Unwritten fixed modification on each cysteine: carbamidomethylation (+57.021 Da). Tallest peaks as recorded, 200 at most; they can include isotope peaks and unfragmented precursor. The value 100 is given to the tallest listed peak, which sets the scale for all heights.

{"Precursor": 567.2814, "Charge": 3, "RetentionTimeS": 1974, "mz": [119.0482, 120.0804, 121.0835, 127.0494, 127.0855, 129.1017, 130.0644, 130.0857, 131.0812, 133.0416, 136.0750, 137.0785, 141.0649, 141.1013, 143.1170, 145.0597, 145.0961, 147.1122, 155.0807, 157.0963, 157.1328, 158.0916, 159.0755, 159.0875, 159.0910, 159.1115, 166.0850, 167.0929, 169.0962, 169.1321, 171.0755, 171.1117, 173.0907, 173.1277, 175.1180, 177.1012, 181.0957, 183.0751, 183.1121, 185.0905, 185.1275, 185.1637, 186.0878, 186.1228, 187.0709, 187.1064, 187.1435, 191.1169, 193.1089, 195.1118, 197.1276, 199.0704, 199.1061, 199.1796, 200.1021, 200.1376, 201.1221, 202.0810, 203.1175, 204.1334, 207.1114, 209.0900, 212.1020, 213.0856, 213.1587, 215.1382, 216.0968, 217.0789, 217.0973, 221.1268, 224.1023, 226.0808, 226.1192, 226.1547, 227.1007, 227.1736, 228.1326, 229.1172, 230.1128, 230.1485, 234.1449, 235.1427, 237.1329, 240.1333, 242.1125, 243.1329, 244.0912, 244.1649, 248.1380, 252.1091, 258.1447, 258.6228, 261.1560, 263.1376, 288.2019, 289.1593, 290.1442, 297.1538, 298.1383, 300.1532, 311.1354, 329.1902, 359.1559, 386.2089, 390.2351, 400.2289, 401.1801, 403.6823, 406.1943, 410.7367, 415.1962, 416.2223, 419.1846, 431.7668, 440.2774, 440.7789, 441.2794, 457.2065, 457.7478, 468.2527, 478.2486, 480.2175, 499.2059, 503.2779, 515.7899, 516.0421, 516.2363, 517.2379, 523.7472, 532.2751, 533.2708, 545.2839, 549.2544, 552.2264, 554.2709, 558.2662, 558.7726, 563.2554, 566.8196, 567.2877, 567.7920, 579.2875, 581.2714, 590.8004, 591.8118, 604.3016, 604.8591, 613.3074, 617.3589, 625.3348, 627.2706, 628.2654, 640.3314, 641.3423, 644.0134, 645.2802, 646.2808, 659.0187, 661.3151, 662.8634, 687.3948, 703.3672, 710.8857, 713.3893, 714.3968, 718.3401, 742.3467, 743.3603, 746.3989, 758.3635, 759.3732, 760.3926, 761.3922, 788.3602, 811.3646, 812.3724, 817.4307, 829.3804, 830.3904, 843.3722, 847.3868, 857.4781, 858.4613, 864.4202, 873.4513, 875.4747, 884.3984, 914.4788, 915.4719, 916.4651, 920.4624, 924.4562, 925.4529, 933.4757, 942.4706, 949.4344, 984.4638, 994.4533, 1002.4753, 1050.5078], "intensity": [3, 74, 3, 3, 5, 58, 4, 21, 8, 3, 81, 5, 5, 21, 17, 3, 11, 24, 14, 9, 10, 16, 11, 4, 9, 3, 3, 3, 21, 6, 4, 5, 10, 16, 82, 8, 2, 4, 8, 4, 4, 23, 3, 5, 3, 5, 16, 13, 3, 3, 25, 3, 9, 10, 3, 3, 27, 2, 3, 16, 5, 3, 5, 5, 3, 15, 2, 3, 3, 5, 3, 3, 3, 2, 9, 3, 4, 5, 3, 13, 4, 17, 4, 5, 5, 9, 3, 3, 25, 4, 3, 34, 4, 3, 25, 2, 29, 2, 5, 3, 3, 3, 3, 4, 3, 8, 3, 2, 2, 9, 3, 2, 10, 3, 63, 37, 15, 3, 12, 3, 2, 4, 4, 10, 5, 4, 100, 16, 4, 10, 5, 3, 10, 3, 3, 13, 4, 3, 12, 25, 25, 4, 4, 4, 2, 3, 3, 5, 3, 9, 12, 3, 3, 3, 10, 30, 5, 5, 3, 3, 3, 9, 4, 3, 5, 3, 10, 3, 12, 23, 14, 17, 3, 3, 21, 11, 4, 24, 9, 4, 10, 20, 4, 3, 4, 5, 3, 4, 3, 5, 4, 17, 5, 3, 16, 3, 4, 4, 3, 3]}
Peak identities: 136.0750 = Y immonium, 137.0785 = Y immonium M+1, 158.0916 = y1-17, 175.1180 = y1, 235.1427 = a2, 258.6228 = y4^2, 263.1376 = b2, 290.1442 = y2, 401.1801 = y3-18, 415.1962 = b7^2, 419.1846 = y3, 480.2175 = int VHNE, 516.2363 = y4, 517.2379 = y4 M+1, 613.3074 = b5, 627.2706 = y5-18, 645.2802 = y5, 646.2808 = y5 M+1, 742.3467 = b6, 758.3635 = y6, 759.3732 = y6 M+1, 811.3646 = b7-18, 812.3724 = b7-18 M+1, 829.3804 = b7, 830.3904 = b7 M+1, 924.4562 = b8-18, 925.4529 = b8-18 M+1, 942.4706 = b8
Possible identities:
1. YVVHNESLLEPEDR [99%]
Mass error: +0.6 ppm | Matched intensity: 31% | Bond coverage: 10 of 13 | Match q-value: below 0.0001 | From protein: Uncharacterized protein (PTTT1_LOCUS33037, A0A8J9SCT9) | Location: 281-294 | Observed mass: 1698.822 Da | Residues whose order the peaks leave open: Y1-V2, V3-N5

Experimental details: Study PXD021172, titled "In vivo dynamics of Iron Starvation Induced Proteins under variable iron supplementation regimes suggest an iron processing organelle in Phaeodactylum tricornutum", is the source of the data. Species: Phaeodactylum tricornutum. The sample: material: cells. Digested with trypsin. The mass spectrometer was Q Exactive Plus.